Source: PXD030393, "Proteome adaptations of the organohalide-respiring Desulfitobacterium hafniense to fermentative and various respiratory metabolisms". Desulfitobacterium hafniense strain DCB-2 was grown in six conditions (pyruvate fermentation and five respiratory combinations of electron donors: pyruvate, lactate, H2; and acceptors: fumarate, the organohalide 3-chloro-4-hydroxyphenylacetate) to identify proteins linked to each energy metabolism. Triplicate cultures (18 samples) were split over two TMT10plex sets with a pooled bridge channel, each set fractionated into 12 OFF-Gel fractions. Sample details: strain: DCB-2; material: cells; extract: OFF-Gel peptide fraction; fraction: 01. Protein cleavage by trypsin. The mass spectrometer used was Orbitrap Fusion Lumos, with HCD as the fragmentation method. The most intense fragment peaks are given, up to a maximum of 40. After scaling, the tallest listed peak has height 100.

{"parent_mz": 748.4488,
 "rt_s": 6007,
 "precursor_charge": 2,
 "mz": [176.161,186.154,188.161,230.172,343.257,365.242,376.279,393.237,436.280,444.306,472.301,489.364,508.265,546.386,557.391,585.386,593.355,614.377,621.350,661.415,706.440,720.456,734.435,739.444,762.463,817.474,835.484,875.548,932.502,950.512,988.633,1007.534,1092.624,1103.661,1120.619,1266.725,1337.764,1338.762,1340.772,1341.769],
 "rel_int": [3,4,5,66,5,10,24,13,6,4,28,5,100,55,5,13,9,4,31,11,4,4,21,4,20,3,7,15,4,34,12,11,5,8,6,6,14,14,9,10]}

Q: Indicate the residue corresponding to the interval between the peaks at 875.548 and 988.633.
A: Subtraction gives 113.085, which matches the residue mass of leucine or isoleucine (L/I) (113.084).

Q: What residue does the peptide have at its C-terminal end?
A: The residue is lysine (K).

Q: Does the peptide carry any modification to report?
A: Yes. Reportable: a TMT 6/10/11-plex tag on the N-terminus and a TMT 6/10/11-plex tag on K9.

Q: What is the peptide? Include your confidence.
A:
* [+229.1629]-YDILTDGLK[+229.1629]	0.99

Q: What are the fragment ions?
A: tag ion at 230.172, a1 at 365.242, y1 at 376.279, b1 at 393.237, y2 at 489.364, b2 at 508.265, y3 at 546.386, a3 at 593.355, b3 at 621.350, y4 at 661.415, a4 at 706.440, b4 at 734.435, precursor-H2O²⁺ at 739.444, y5 at 762.463, b5-H2O at 817.474, b5 at 835.484, y6 at 875.548, b6-H2O at 932.502, b6 at 950.512, y7 at 988.633, b7 at 1007.534, a8 at 1092.624, y8 at 1103.661, b8 at 1120.619

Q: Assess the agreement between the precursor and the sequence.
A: A theoretical m/z of 748.4422 puts the error at +8.8 ppm.

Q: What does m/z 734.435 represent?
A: m/z 734.435 is assigned as b4, that is, the first 4 residues (YDIL), charge 1+.

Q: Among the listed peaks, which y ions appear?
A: y1, y2, y3, y4, y5, y6, y7 and y8.